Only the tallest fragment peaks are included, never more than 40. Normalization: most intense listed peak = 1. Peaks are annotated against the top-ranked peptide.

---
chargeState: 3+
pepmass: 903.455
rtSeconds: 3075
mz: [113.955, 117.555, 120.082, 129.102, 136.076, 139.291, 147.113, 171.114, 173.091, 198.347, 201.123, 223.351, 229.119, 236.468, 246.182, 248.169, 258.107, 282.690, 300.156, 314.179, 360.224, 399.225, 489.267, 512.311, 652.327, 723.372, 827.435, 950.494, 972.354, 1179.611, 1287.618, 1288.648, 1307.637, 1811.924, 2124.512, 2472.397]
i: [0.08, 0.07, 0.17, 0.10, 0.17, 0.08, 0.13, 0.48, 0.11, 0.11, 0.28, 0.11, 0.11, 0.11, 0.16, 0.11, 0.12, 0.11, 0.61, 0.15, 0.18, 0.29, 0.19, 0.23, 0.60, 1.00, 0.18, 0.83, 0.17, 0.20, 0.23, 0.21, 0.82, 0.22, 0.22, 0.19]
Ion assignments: 147.113 y(1), 246.182 y(2), 360.224 y(3), 489.267 y(4), 652.327 y(5), 723.372 y(6), 950.494 y(8), 1307.637 y(11), 171.114 b(2), 300.156 b(3), 399.225 b(4), 512.311 b(5), 1287.618 b(13), 129.102 y(1)-H2O, 827.435 b(8)-H2O, 201.123 internal EV-CO, 229.119 internal EV, 258.107 internal DAA, 120.082 immonium F, 136.076 immonium Y
Best candidate: VAEVLFDAADANAIEEVNLAYENVK at M+1 (0.90)
Chemical formula: C120H187N29O42; Bonds covered: 13 of 24; Protein: Cytoplasmic dynein 1 heavy chain 1 (DYNC1H1, Q14204); Protein positions: 507-531; Taxon: Homo sapiens; Neutral mass: 2707.343 Da (M+1 peak)

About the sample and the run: The material is from Homo sapiens. The digesting enzyme was trypsin. Fragmented using HCD.